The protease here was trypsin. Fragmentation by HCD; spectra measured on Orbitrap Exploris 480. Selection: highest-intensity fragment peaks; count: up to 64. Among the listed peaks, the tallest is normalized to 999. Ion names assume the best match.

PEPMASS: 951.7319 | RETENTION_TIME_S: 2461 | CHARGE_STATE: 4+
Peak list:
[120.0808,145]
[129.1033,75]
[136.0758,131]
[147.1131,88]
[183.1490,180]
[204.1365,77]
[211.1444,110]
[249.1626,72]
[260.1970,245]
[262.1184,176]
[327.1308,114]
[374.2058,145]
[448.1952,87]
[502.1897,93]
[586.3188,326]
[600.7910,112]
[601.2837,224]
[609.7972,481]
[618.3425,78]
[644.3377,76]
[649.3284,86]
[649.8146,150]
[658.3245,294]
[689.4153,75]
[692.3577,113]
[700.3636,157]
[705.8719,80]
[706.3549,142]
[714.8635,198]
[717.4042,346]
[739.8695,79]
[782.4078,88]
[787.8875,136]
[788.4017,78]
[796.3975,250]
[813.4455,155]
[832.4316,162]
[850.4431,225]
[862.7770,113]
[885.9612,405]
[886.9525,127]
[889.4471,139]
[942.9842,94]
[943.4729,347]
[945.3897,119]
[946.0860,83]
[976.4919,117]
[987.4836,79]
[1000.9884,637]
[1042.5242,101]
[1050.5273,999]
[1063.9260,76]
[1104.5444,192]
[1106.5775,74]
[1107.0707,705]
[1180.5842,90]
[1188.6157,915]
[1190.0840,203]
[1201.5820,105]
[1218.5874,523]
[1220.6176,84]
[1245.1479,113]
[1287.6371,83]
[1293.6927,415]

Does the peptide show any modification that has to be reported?
Yes, the peptide has deamidation on N8.

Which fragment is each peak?
* 147.1131 = y1
* 260.1970 = y2
* 586.3188 = y5
* 700.3636 = y6
* 813.4455 = y7
* 1042.5242 = y9
* 850.4431 = y15(2+)
* 885.9612 = y16(2+)
* 943.4729 = y17(2+)
* 1000.9884 = y18(2+)
* 1050.5273 = y19(2+)
* 1107.0707 = y20(2+)
* 1245.1479 = y22(2+)
* 862.7770 = y23(3+)
* 618.3425 = b6
* 717.4042 = b7
* 832.4316 = b8
* 889.4471 = b9
* 976.4919 = b10
* 1104.5444 = b11
* 1218.5874 = b12
* 609.7972 = b12(2+)
* 658.3245 = b13(2+)
* 714.8635 = b14(2+)
* 796.3975 = b15(2+)
* 129.1033 = y1-H2O
* 600.7910 = b12-H2O(2+)
* 601.2837 = b12-NH3(2+)
* 649.8146 = b13-NH3(2+)
* 706.3549 = b14-NH3(2+)
* 787.8875 = b15-NH3(2+)
* 183.1490 = int. PL-CO
* 211.1444 = int. PL
* 262.1184 = int. GFG
* 327.1308 = int. PND
* 374.2058 = int. PLY
* 120.0808 = F immonium
* 136.0758 = Y immonium

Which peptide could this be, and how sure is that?
IRGFGSVN[+0.9840]GSQNPLYIVDDAPFRGSLNDINPNDIK, very high

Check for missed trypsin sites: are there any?
The chain stayed uncut after R2 and R23, which makes 2.